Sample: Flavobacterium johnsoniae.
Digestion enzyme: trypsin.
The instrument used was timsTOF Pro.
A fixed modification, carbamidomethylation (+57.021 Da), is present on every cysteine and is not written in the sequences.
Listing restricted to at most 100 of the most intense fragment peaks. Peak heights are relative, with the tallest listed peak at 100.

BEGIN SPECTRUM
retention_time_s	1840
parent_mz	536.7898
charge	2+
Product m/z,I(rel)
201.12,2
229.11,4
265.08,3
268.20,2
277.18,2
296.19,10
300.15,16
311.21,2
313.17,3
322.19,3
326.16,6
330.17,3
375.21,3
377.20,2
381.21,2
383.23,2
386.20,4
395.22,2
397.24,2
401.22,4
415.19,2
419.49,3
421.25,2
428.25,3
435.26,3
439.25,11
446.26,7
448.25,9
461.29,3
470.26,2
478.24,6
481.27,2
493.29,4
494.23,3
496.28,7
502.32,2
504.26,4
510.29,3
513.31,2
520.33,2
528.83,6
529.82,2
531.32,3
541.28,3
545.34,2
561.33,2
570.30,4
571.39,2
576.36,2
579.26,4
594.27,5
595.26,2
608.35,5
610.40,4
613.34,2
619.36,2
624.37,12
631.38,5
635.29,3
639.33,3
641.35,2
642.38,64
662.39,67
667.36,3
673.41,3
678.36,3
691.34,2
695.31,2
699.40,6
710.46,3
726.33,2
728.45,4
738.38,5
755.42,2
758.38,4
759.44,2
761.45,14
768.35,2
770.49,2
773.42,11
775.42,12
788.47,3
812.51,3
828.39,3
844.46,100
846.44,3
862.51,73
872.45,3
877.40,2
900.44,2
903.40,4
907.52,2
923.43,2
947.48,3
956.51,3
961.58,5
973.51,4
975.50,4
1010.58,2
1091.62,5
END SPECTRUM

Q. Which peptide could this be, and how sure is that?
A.
  VEAMPVLEGK, 99%

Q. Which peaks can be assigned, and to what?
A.
y4	446.26
y5	545.34
y6	642.38
y7	773.42
y8	844.46
y9	973.51
b2	229.11
b3	300.15
y4-H2O	428.25
y6-H2O	624.37
y7-H2O	755.42
int(PVLE)	439.25
int(PVLEG)	496.28